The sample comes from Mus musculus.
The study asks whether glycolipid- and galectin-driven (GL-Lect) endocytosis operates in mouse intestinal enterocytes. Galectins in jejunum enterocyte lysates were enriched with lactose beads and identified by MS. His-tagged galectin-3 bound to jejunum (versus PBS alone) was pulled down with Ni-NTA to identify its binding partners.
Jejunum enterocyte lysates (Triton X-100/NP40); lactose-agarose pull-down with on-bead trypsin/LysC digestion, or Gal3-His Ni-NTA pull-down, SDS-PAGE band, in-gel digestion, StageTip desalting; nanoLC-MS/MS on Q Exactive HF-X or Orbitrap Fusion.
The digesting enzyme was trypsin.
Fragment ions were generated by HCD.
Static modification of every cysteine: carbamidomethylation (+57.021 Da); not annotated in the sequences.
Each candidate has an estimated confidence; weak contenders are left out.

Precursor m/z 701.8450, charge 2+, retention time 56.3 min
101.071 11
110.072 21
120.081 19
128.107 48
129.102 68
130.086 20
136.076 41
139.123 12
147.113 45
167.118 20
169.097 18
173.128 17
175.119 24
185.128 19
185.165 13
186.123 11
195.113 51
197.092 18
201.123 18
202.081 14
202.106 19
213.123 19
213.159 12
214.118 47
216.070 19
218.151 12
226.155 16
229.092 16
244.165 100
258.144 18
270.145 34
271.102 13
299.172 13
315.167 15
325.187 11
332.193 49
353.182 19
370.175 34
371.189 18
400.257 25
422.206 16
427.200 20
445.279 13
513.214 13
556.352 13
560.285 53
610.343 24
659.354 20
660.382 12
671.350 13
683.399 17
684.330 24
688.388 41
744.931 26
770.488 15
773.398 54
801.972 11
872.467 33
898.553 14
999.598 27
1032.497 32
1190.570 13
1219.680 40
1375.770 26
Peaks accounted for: 128.107 [a1], 129.102 [y1-H2O], 130.086 [y1-NH3], 147.113 [y1], 185.128 [a2], 195.113 [b2-H2O], 213.123 [b2], 226.155 [y2-H2O], 244.165 [y2], 270.145 [b3], 353.182 [b4-H2O], 371.189 [b4], 513.214 [b5-H2O], 560.285 [y5], 659.354 [y6], 773.398 [y7], 872.467 [y8], 1032.497 [y9], 1190.570 [y11]
Candidates, best first: {"[Acetyl]-LGGTCVNVGCVPK": 0.85}
Mods: acetylation on the N-terminus
Formula: C58H99N17O19S2
Error: +0.7 ppm
Bond coverage: 9 of 12
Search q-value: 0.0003
Protein's organism: Mus musculus
Observed mass: 1401.675 Da